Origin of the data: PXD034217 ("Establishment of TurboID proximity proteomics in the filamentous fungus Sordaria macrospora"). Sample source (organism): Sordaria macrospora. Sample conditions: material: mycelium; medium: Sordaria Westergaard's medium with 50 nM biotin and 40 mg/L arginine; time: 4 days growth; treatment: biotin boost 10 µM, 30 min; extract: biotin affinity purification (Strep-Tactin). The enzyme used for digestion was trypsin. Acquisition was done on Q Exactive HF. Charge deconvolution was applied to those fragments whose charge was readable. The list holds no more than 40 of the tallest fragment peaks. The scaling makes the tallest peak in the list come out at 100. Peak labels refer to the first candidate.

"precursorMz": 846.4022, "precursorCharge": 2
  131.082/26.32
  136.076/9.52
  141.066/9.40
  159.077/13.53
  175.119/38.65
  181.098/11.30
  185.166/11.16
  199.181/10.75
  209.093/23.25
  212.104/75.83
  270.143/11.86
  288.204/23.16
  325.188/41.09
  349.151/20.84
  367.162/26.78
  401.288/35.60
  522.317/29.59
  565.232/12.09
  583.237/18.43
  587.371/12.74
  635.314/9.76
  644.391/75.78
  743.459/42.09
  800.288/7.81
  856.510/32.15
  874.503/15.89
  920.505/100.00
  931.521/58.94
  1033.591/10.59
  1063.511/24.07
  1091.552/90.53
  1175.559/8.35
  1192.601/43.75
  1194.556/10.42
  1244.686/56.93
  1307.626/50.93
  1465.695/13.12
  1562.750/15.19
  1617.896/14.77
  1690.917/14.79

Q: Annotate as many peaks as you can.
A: y1 +R at 175.119; y2 +I at 288.204; y3 +L at 401.288; y4 +W at 587.371; y5 +G at 644.391; y6 +V at 743.459; y7 +M at 874.503; y8 +G at 931.521; y9 +C(cam) at 1091.552; y10 +T at 1192.601; y11 +N(deam) at 1307.626; y13 +GT at 1465.695; y14 +P at 1562.750; b2-H2O at 209.093; b4-H2O at 367.162; b6-H2O at 583.237; b8-H2O at 800.288; internal GT-CO at 131.082; internal GT-H2O at 141.066; internal GT at 159.077

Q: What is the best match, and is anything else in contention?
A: EPGTN(deam)TC(cam)GMVGWLIR
Est. probability: 0.99
Not ruled out: none close

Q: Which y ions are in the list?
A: y1, y2, y3, y4, y5, y6, y7, y8, y9, y10, y11, y13 and y14.

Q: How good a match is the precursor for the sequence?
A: m/z (calc) = 846.3976; error = +5.4 ppm.

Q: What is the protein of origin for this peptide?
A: Biotin carboxylase (SMACR_09567, A0A8S8ZG96), residues 1584 to 1598.

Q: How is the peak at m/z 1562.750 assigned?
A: The m/z 1562.750 peak is y14, meaning the last 14 residues (PGTNTCGMVGWLIR), charge 1+.